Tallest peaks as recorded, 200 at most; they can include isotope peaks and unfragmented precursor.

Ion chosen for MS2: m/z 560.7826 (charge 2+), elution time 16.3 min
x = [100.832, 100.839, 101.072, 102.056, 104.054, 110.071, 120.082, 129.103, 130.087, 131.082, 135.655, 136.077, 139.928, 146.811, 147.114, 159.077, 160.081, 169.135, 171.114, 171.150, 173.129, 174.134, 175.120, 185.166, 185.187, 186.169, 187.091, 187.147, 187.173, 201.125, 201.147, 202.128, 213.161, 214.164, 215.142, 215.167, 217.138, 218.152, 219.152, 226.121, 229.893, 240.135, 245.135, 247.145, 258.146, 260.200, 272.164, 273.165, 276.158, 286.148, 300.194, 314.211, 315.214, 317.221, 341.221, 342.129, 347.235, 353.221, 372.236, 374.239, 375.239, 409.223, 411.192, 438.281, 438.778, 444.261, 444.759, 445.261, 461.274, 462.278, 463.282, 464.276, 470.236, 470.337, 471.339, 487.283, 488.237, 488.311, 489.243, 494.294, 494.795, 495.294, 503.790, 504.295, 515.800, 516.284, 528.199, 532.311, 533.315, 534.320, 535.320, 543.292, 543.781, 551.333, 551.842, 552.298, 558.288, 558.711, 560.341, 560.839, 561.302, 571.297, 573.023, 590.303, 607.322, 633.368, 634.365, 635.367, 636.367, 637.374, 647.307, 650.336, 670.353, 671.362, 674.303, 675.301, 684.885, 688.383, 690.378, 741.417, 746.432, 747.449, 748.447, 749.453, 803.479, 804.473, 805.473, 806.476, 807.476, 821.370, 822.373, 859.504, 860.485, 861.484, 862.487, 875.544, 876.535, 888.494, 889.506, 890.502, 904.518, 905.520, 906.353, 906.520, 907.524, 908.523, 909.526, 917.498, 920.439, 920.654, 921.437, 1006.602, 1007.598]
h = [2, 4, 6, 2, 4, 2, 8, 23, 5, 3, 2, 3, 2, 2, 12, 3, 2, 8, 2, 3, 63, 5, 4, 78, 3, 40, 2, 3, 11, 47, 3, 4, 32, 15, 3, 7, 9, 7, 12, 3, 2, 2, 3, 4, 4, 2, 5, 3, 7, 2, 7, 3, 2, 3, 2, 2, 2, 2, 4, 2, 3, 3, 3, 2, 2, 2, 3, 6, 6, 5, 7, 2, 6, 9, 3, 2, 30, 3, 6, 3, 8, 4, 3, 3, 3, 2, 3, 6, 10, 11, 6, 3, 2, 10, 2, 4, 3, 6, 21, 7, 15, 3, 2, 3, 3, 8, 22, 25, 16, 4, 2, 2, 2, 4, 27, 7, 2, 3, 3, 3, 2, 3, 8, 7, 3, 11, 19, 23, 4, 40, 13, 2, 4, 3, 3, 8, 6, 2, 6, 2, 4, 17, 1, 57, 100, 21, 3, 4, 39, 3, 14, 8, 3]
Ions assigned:
ion	m/z
immonium E	102.056
immonium F	120.082
y1-18	129.103
y1-17	130.087
y1	147.114
a2	173.129
a2 M+1	174.134
b2	201.125
b2 M+1	202.128
y2-18	258.146
y2	276.158
b3	300.194
internal-EPD	342.129
y7^2	411.192
y4	488.237
y4 M+1	489.243
y6	674.303
y6 M+1	675.301
y7	821.370
y7 M+1	822.373
y8	920.439
y8 M+1	921.437
Candidates:
#1 TVVFGEPDEK, 99%
Formula: C50H77N11O18 | Theoretical neutral mass: 1119.5448 Da | Cleavages seen: 6 of 9 | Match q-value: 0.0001 | Protein match: Aminopeptidase YpdF (DEACI_2490, A0A8S0WGS5) | Organism: Acididesulfobacillus acetoxydans | Measured neutral mass: 1119.551 Da | Order not fixed by the main ion series: T1-V2, G5-E6, P7-D8

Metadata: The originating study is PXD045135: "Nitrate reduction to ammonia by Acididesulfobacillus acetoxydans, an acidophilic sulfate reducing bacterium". The origin of the sample is Acididesulfobacillus acetoxydans. Recorded for this sample: strain: DSM 29876; material: cells; medium: anoxic basal medium with glycerol and yeast extract; time: mid-exponential phase; treatment: nitrate as electron acceptor (20 mM nitrate). Protease used: trypsin. Acquired on Orbitrap Exploris 480 with HCD.